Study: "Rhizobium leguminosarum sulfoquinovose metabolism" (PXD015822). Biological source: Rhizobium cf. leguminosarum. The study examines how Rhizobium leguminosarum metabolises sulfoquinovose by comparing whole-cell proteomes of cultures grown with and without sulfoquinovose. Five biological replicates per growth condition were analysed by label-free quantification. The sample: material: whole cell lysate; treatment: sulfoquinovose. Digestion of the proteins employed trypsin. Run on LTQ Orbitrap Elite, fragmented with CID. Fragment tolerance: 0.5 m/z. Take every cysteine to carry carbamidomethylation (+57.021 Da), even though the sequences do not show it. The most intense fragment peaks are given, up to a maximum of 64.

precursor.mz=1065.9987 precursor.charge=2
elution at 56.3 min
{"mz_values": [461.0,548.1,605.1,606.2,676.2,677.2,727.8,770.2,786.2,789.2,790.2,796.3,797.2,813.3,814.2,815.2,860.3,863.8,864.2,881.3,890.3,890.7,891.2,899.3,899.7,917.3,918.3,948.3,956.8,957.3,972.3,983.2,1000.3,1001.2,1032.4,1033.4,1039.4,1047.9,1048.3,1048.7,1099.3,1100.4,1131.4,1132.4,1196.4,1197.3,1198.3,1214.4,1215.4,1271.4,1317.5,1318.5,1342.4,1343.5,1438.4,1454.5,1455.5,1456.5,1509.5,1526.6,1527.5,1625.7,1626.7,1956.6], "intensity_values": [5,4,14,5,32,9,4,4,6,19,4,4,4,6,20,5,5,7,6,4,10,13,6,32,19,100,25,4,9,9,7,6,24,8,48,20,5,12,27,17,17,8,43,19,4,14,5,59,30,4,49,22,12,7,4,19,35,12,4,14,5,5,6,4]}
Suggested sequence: AFDATGNHWVDGAIAGSGGTAR
Est. probability: 99%
PTMs: none
Chemical formula: C91H135N29O31
Calculated monoisotopic mass: 2129.9879 Da
Error: -2.4 ppm
Share of listed intensity explained: 87%
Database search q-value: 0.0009
Precursor neutral mass: 2129.983 Da
Order taken from the database: A1-F2, G6-N7, G18-R22
Marked peaks:
461.0  y5
548.1  y6
605.1  y7
606.2  y7 isotope
676.2  y8
677.2  b7
727.8  y15 2+
786.2  a8
789.2  y9
790.2  y9 isotope
796.3  b8-H2O
797.2  b8-NH3
813.3  y17 2+
814.2  b8
815.2  b8 isotope
860.3  y10
863.8  y18 2+
890.3  y19-H2O 2+
899.3  y19 2+
917.3  y11
918.3  y11 isotope
956.8  y20 2+
972.3  a9
983.2  b9-NH3
1000.3  b9
1001.2  b9 isotope
1032.4  y12
1033.4  y12 isotope
1099.3  b10
1100.4  b10 isotope
1131.4  y13
1132.4  y13 isotope
1196.4  b11-H2O
1197.3  b11-NH3
1198.3  b11-NH3 isotope
1214.4  b11
1215.4  b11 isotope
1271.4  b12
1317.5  y14
1318.5  y14 isotope
1342.4  b13
1343.5  b13 isotope
1438.4  b14-NH3
1454.5  y15
1455.5  b14
1456.5  b14 isotope
1509.5  b15-NH3
1526.6  b15
1527.5  b15 isotope
1625.7  y17
1626.7  y17 isotope